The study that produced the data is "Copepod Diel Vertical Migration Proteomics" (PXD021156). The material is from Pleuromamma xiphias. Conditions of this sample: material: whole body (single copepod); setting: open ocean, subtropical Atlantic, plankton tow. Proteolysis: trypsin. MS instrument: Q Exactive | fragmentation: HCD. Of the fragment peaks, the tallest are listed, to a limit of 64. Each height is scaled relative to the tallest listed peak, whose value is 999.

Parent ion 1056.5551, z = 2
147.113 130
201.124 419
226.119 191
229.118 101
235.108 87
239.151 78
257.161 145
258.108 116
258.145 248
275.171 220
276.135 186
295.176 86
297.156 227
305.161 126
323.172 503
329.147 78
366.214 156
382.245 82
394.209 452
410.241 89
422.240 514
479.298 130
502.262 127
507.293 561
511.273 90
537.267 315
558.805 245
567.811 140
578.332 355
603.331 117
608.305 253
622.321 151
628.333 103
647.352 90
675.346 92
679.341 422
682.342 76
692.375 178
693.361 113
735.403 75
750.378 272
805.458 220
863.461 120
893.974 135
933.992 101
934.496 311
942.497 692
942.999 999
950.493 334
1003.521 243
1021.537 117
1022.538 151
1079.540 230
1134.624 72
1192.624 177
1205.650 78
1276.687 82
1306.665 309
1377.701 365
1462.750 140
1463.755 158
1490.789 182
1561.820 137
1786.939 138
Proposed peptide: none found